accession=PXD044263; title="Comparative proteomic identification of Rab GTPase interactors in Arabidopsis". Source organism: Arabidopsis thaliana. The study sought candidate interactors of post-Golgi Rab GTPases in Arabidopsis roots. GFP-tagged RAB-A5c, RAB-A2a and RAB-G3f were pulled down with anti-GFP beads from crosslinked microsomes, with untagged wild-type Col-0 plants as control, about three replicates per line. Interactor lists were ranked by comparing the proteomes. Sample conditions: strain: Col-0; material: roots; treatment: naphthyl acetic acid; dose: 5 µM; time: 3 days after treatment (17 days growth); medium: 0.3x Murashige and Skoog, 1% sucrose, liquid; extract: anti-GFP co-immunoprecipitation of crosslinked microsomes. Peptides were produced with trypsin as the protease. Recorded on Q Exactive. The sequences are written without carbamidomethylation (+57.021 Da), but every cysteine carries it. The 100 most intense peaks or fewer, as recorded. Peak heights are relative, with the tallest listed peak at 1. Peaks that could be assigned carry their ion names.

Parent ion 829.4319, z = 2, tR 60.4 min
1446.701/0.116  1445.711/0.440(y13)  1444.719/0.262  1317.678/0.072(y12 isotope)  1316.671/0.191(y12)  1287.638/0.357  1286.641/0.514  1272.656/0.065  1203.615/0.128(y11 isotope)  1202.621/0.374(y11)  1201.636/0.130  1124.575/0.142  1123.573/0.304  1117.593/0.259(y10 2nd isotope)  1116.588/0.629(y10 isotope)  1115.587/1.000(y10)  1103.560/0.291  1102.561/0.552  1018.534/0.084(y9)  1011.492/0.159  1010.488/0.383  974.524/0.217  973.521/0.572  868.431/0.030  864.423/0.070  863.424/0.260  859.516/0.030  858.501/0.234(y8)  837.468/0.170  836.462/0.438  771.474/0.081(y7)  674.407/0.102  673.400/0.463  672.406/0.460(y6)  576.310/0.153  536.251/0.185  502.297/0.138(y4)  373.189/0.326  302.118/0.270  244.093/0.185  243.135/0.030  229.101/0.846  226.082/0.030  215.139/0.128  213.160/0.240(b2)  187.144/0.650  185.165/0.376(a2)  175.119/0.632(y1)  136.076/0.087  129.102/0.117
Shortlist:
- VLENSPCSVGILVDR | 99%
Mods: only the fixed ones
Elemental formula: C70H120N20O24S
Calculated monoisotopic mass: 1656.8505 Da
Matched intensity: 38%
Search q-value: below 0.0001
Stretches of unproven order: V1-L2, G10-I11, L12-D14